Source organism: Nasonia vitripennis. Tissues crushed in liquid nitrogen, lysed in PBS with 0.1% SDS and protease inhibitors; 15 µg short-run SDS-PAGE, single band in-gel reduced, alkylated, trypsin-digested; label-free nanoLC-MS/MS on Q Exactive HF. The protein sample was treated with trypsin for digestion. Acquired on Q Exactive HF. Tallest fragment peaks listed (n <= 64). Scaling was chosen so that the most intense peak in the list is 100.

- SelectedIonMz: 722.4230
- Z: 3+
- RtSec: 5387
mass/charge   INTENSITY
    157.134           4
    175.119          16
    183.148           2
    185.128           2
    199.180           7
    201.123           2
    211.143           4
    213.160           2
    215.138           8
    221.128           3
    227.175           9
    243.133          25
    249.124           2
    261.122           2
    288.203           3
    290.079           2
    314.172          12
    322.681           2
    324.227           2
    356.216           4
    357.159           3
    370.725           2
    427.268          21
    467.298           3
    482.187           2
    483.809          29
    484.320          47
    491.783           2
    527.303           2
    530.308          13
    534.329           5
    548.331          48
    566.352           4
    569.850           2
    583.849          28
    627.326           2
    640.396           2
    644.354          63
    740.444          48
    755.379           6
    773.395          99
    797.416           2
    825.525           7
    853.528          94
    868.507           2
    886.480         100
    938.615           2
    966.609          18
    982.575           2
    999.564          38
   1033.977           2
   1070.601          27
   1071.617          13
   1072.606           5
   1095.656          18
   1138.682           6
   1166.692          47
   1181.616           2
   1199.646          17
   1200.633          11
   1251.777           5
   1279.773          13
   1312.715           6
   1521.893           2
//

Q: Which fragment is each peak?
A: int AI-CO 157.134; y1 175.119; int IP-CO 183.148; int AI 185.128; int LI-CO 199.180; int IP 211.143; int VL 213.160; int LE-CO 215.138; int LI 227.175; int LE 243.133; int PY 261.122; y2 288.203; int EC[Carbamidomethyl] 290.079; int LEA 314.172; y5^2 322.681; int IPL 324.227; int ILE 356.216; int C[Carbamidomethyl]PV 357.159; b6^2 370.725; b7^2 427.268; y4-NH3 467.298; b8^2 483.809; y4 484.320; b4 530.308; b9^2 548.331; int PLILE 566.352; b10^2 583.849; y5-NH3 627.326; b11^2 640.396; y5 644.354; b6 740.444; y6-H2O 755.379; y6 773.395; b7 853.528; y7 886.480; a8 938.615; b8 966.609; y8 999.564; y9 1070.601; b9 1095.656; b10 1166.692; y10 1199.646; a11 1251.777; b11 1279.773; y11 1312.715; b13 1521.893

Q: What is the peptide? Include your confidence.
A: RPYIPLILEAILEC[Carbamidomethyl]PVLR
Match probability: 99%